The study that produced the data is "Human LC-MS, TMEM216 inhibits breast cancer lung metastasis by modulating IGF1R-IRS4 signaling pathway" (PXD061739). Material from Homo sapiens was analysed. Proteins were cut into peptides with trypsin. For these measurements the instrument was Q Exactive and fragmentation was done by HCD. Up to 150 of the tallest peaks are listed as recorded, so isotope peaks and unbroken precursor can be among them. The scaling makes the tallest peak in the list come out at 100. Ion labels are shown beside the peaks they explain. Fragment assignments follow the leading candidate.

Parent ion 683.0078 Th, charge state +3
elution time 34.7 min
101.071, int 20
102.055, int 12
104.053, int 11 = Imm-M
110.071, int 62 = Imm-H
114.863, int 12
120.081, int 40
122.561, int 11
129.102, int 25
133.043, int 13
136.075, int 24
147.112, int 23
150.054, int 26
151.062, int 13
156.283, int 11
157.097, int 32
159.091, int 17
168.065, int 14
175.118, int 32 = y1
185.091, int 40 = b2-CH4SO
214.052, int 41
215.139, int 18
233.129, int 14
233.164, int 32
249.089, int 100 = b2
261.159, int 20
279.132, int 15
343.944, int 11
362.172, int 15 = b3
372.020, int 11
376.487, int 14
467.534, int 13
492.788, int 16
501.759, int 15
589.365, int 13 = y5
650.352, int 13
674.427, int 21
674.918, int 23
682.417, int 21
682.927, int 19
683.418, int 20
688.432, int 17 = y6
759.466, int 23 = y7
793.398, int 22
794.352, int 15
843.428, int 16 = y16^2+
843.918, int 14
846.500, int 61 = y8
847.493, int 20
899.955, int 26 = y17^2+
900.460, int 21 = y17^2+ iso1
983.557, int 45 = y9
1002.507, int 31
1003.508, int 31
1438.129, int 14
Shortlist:
1) TM(+15.99)LTNDGSDIHSAVLSTIR: probable
Mods: oxidation on M2
Chemical formula: C84H143N25O32S
Backbone bonds with an ion: 8 of 18
Protein match: Phosphorylase b kinase regulatory subunit alpha, liver isoform (PHKA2, P46019)
Residues: 569-587
Neutral mass: 2046.002 Da
Residues the ladder does not order: T1-M2, T4-I10, L15-I18